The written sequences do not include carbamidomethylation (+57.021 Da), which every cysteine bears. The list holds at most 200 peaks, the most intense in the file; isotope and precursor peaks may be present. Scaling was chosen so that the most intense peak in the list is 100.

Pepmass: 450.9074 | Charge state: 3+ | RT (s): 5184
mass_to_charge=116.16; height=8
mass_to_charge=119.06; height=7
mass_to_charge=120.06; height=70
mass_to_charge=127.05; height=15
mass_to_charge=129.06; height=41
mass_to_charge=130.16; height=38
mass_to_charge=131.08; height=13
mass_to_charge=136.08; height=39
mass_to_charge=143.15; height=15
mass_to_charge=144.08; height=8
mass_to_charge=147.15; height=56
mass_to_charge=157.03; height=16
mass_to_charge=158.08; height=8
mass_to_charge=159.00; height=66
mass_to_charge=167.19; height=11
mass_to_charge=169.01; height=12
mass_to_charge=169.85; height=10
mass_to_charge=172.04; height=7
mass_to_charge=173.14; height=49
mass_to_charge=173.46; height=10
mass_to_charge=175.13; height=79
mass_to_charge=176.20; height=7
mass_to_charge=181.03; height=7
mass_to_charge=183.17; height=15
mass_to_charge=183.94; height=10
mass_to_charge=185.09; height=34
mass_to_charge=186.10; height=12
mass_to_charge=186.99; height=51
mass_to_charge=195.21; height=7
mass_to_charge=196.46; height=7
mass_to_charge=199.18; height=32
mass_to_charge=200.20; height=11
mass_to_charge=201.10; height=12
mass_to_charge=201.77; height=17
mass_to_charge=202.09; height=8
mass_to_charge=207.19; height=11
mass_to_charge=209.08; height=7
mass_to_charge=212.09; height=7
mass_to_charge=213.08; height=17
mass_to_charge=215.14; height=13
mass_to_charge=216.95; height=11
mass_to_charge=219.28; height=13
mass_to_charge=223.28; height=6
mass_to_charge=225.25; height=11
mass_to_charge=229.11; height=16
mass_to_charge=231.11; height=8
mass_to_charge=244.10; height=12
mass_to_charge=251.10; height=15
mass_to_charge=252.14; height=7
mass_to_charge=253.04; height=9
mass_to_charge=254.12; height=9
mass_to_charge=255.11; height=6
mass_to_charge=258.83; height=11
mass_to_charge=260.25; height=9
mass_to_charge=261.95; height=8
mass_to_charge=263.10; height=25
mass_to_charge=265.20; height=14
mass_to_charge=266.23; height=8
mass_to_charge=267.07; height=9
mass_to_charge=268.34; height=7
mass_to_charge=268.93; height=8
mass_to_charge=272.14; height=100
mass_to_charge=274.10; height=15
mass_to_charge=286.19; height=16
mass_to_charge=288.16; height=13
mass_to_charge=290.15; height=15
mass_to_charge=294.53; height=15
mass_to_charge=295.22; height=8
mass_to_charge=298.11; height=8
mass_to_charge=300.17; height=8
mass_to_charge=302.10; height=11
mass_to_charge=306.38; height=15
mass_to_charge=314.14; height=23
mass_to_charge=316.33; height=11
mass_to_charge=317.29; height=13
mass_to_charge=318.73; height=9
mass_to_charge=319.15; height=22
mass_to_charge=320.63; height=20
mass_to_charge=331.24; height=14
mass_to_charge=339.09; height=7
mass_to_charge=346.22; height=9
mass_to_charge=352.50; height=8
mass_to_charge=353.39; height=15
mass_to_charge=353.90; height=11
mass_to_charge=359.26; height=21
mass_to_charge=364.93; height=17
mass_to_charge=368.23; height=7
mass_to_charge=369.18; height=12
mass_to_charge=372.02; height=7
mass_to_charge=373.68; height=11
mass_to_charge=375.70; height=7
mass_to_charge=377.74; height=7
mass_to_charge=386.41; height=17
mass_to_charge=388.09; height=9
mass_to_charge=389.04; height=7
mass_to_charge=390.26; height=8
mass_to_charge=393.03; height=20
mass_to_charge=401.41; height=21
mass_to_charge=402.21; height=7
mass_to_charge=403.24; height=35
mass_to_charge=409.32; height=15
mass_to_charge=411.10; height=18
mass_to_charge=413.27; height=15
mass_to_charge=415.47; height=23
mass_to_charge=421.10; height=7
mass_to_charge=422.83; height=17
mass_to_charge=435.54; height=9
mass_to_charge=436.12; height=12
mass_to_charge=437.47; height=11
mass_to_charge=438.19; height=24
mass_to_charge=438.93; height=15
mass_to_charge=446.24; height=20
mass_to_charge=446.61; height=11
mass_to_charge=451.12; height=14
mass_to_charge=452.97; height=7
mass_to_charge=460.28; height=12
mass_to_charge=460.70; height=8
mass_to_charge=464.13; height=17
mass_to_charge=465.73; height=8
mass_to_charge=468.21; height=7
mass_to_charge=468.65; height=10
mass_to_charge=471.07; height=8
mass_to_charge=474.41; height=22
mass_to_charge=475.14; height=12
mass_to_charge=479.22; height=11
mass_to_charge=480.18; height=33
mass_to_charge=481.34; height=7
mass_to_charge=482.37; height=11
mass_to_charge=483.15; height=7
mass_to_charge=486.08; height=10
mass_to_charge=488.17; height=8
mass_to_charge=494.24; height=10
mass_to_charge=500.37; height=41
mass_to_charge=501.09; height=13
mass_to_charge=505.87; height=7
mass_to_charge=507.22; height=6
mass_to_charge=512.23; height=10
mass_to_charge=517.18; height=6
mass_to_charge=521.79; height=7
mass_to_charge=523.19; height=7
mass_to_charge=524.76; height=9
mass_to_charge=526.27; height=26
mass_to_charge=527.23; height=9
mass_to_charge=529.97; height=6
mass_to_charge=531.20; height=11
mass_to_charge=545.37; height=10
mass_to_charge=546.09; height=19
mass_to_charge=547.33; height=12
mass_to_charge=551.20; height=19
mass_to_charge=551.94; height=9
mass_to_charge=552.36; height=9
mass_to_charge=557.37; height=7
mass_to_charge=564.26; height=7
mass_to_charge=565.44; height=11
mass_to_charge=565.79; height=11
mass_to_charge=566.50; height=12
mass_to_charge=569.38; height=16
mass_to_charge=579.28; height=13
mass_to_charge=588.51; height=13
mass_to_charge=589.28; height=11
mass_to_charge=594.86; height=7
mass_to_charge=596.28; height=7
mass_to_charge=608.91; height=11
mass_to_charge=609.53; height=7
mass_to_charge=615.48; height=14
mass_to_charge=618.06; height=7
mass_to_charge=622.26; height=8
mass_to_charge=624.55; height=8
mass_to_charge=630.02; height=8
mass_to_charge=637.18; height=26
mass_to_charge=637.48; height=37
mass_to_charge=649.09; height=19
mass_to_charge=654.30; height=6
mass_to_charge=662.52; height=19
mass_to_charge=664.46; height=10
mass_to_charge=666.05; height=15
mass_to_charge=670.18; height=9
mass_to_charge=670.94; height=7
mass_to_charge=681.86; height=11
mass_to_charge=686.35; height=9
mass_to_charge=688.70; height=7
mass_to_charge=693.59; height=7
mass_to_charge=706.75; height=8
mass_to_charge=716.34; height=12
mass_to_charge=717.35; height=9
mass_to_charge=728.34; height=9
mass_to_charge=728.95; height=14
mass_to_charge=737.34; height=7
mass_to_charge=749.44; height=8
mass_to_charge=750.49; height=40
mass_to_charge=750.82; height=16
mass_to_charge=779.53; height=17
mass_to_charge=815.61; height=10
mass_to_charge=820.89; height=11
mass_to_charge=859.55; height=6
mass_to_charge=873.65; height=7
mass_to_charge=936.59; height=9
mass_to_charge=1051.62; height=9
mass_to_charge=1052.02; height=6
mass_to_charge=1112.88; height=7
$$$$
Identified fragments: immonium W at 159.00, y1+ at 175.13, b2+ at 186.99, y2+ at 272.14, b3+ at 300.17, y5++ at 319.15, y6++ at 375.70, y4+ at 500.37, y8++ at 526.27, y5+ at 637.48, y6+ at 750.49, y7+ at 936.59, y8+ at 1051.62
First choice: VSIDWLHVEPR [0.99]
Modified residues: none | Elemental formula: C62H95N17O17 | Cleavages seen: 8 of 10 | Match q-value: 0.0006 | Species: Prymnesium parvum | Neutral mass: 1349.700 Da | Residues the ladder does not order: V1-S2, V8-E9

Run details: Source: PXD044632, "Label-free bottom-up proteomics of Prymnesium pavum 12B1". The origin of the sample is Prymnesium parvum. Sample details: strain: 12B1; material: lyophilized cell pellet; extract: tryptic peptides (urea/SDS lysate). The protease used was trypsin. Acquisition: HCD on Orbitrap Fusion. Fragment masses are of low resolution, good to about 0.5 m/z.